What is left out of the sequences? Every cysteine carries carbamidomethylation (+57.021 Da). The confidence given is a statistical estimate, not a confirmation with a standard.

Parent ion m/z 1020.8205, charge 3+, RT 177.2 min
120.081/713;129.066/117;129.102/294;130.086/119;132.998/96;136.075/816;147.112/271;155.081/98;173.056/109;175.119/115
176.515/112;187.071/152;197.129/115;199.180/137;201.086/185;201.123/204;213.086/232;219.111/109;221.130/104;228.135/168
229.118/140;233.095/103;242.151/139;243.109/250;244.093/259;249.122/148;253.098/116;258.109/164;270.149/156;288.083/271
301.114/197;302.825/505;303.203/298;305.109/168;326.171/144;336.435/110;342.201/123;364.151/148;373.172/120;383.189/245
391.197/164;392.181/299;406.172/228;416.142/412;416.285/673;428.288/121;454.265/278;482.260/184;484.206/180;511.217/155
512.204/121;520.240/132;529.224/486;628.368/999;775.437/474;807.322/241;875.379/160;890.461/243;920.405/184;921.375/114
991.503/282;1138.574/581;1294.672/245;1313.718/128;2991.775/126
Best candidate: DGDQLYDIIYNQAGAEGVFTDFPDLGVK
Posterior probability: 0.99
Next best: none found
Formula: C138H202N32O47; Precursor error: -0.1 ppm; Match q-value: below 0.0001; Protein match: glycerophosphodiester phosphodiesterase (glpQ, B4EWY9); Residues: 325-352; Measured neutral mass: 3059.440 Da; Order not fixed by the main ion series: D1-G2, Y6-D7, I9-E16, G17-V18, P23-D24, G26-V27
Annotated peaks:
- imm(F), 120.081
- int AG, 129.066
- y1-H2O, 129.102
- y1-NH3, 130.086
- imm(Y), 136.075
- y1, 147.112
- b2, 173.056
- int EG, 187.071
- int AE, 201.086
- int DI-CO, 201.123
- int PD, 213.086
- int FT-CO, 221.130
- int DI, 229.118
- int QL, 242.151
- int NQ, 243.109
- int DQ, 244.093
- int FT, 249.122
- int GAE, 258.109
- b3, 288.083
- int GDQ, 301.114
- y3, 303.203
- int PDL, 326.171
- int DII, 342.201
- int FTD, 364.151
- int PDLG, 383.189
- int IYN, 391.197
- int LYD, 392.181
- int YNQ, 406.172
- b4, 416.142
- y4, 416.285
- int PDLGV, 482.260
- b5-H2O, 511.217
- b5-NH3, 512.204
- int DQLY, 520.240
- b5, 529.224
- y6, 628.368
- y7, 775.437
- b7, 807.322
- y8, 890.461
- b8, 920.405
- y9, 991.503
- y10, 1138.574
- y12, 1294.672

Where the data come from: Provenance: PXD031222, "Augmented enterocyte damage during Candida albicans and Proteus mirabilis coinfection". Species listed for the study: Candida albicans and Proteus mirabilis HI4320. The sample was digested using trypsin. Spectra were acquired on Q Exactive HF.